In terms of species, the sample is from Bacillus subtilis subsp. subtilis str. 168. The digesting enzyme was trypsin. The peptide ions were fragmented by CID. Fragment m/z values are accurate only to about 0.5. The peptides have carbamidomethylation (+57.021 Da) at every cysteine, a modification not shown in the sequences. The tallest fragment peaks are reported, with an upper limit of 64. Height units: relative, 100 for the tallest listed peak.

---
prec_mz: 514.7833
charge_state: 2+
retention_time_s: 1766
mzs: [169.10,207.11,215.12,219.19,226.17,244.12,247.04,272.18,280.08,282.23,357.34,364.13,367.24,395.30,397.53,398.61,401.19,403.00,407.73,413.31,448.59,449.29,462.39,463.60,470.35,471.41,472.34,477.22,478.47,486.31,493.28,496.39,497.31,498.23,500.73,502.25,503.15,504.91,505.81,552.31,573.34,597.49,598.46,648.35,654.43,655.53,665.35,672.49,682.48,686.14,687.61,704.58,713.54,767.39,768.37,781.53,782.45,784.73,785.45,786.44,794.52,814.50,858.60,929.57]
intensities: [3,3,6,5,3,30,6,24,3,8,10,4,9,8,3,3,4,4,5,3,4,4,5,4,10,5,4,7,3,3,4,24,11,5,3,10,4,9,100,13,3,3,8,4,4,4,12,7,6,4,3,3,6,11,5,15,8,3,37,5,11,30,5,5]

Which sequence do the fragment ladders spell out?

Precursor record: m/z 514.7833 | charge 2+ | neutral mass 1027.552 Da.

y series, read from the C-terminus, beginning at water plus a proton (19.018):
y2 244.12: +225.10 = a mass that would fit K/Q + P
y3 357.34: +113.22 = L/I
y4 470.35: +113.01 = L/I
y5 598.46: +128.11 = K/Q
y6 713.54: +115.08 = D
y7 814.50: +100.96 = T
y8 929.57: +115.07 = D
How far from the last y ion to MH+? 98.99 = V

In the b series, reading runs from the N-terminus and begins at a proton (1.007):
b2 215.12: +214.11 = a mass that would fit D + V, or L/I + T
b? 672.49: +457.37 = unidentified residues
b? 785.45: +112.96 = L/I
What remains between the final b ion and the whole peptide (MH+, less water)? 225.10 = a mass that would fit K/Q + P

Partial sequence: VDTD(K/Q)LL<gap 225.10>. L is written for L/I.

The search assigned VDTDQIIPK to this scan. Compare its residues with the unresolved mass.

PK accounts for the 225.10 gap (calc. 225.148).
The peptide's calculated mass is 1027.555 Da.

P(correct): 0.99
Ions assigned:
215.12 → b2
226.17 → y2-H2O
244.12 → y2
357.34 → y3
413.31 → b4-H2O
470.35 → y4
505.81 → precursor-H2O(2+)
598.46 → y5
654.43 → b6-H2O
672.49 → b6
713.54 → y6
767.39 → b7-H2O
785.45 → b7
786.44 → b7 isotope
814.50 → y7
929.57 → y8